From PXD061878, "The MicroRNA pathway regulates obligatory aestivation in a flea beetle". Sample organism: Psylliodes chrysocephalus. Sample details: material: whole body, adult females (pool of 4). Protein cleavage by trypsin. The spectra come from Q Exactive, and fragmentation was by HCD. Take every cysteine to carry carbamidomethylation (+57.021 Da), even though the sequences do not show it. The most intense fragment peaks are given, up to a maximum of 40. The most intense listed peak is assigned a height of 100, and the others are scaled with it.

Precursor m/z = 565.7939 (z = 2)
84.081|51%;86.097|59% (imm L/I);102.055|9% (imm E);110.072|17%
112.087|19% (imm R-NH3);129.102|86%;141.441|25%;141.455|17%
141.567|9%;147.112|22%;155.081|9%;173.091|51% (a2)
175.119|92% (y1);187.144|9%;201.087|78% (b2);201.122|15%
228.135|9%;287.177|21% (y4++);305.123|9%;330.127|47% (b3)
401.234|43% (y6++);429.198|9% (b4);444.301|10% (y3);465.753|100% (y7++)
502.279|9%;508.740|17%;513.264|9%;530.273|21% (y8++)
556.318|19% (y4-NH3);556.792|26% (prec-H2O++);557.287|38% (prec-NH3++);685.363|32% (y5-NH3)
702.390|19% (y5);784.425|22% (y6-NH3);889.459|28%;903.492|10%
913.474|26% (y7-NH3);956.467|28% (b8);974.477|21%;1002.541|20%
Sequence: AEEVEELRR
Match probability: 0.99
Formula: C46H79N15O18 | Calculated monoisotopic mass: 1129.5728 Da | Backbone bonds with an ion: 7 of 8 | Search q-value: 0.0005 | Source protein: Paramyosin (PSYICH_LOCUS13448, A0A9P0GES1) | Location: 311-319 | Species: Psylliodes chrysocephalus | Measured neutral mass: 1129.573 Da | Stretches of unproven order: L7-R8